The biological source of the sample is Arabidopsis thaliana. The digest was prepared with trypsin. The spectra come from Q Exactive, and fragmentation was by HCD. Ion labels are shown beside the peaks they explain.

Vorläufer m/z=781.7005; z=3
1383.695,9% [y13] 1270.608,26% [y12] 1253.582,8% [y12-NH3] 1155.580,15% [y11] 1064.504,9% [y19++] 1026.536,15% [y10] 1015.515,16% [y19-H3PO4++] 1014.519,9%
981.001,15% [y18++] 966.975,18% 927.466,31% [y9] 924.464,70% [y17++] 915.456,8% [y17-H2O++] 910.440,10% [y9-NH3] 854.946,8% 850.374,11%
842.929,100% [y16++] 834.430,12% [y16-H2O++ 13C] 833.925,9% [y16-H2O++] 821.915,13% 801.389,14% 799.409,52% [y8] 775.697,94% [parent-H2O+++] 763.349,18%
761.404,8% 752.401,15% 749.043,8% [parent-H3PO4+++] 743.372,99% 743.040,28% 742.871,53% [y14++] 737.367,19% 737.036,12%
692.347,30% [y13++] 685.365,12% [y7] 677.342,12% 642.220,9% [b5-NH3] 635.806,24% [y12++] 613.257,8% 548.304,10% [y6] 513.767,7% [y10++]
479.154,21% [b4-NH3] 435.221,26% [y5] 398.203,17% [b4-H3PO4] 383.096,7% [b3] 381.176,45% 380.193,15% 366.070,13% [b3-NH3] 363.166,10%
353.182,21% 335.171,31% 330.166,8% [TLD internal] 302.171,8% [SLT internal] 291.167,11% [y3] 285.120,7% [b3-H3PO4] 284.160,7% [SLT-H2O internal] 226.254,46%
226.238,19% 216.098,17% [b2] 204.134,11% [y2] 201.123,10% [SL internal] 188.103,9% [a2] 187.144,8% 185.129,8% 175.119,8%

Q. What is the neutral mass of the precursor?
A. Taking the proton mass 1.00728 off the m/z and then multiplying by 3 gives 2342.080 Da.

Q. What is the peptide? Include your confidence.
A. QSS(ph)LYSLTLDEVQNHLGSSGK
Confidence: fairly high

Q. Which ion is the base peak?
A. The identity of the m/z 842.929 peak is y16++: the last 16 residues (SLTLDEVQNHLGSSGK), charge 2+.